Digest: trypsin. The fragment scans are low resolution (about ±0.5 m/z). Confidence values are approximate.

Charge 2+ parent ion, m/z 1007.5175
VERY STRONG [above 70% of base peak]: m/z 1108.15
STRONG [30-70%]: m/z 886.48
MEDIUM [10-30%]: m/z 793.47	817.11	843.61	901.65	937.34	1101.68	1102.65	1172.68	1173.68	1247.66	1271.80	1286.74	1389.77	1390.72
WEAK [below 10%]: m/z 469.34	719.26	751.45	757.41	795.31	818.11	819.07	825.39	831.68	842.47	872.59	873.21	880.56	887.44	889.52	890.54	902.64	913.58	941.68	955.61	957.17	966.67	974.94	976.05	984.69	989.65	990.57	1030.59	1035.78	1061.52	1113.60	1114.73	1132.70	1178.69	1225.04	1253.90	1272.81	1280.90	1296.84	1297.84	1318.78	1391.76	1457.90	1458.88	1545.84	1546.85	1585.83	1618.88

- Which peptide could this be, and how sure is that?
  1. NKNAEWVAAEGVYLPQPK (secure)

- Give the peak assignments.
  y16²⁺ = 886.48; y11 = 1172.68; y11 isotope = 1173.68; y10 = 1101.68; y8 = 901.65; y12 = 1271.80; b7 = 842.47; y12 isotope = 1272.81; b14 isotope = 1546.85; b10 = 1113.60; b14 = 1545.84; y9 = 1030.59; y4 = 469.34; y13 = 1457.90; b9 = 984.69; y8 isotope = 902.64; b10 isotope = 1114.73; b8 = 913.58; b7-NH3 = 825.39

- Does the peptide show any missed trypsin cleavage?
  1 skipped, after K2.